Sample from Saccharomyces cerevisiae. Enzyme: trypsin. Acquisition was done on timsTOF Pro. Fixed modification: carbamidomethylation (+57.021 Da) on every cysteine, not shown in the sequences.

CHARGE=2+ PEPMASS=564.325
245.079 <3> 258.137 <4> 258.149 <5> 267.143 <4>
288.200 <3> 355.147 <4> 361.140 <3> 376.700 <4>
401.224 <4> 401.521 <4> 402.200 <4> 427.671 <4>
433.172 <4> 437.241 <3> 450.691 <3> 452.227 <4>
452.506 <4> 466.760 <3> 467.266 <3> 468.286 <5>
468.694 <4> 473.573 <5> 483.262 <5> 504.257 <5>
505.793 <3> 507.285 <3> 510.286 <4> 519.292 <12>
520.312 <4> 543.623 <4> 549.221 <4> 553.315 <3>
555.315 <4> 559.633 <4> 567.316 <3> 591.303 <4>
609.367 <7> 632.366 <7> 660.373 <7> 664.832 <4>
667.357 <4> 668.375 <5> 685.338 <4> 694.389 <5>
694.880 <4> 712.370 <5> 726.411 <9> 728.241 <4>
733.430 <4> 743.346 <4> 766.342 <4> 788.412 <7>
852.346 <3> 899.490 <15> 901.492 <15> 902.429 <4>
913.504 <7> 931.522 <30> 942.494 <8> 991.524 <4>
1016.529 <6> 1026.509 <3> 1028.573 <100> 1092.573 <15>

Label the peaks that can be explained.
519.292 (y4), 632.366 (y5), 733.430 (y6), 931.522 (y8), 1028.573 (y9), 609.367 (b6), 258.149 (y2-NH3), 913.504 (y8-H2O), 505.793 (y9-H2O²⁺), 555.315 (parent-H2O²⁺)

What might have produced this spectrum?
VPPTTLPFQK
How sure: 99%